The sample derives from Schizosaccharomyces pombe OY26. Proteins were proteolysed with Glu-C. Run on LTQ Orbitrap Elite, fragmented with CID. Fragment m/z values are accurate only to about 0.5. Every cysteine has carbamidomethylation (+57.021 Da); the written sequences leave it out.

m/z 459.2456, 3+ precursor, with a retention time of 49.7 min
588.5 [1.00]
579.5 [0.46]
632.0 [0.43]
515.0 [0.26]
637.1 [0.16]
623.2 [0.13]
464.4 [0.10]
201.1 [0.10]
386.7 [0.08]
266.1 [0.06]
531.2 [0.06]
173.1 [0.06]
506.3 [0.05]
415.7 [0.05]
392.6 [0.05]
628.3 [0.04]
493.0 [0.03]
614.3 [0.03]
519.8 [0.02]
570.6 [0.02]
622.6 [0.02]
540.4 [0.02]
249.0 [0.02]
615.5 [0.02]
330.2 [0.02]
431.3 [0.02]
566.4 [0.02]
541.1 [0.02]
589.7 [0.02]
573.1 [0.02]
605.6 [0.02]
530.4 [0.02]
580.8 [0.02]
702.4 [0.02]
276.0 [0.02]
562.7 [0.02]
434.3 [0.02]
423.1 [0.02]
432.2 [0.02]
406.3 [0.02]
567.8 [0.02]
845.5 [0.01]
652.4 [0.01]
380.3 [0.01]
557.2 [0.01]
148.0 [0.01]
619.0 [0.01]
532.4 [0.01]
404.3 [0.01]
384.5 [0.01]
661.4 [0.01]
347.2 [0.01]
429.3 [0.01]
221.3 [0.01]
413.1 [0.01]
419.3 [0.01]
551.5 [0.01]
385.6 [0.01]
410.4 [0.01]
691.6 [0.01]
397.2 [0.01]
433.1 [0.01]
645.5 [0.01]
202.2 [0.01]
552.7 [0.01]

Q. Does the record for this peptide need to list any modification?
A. No reportable modification.

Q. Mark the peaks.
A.
- y5, 531.2
- y5++, 266.1
- y9++, 464.4
- y10++ +T, 515.0
- y11++ +F, 588.5
- y11+++, 392.6
- y12++ +S, 632.0
- b2 +LS, 201.1
- y6-NH3, 628.3
- y11-H2O++, 579.5
- b4-H2O, 431.3
- a2, 173.1
- y12-H2O++ or y12-NH3++, 623.2
- y5 M+1, 532.4

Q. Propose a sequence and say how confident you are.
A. LSFTPKGNPSAKE
Probability correct: 0.99

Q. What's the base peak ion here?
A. You are looking at y11++ at m/z 588.5, which corresponds to the last 11 residues (FTPKGNPSAKE), charge 2+.

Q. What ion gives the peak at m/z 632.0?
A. m/z 632.0 is y12++: the last 12 residues (SFTPKGNPSAKE), charge 2+.

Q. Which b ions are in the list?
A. b2.

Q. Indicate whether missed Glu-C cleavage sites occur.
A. Zero.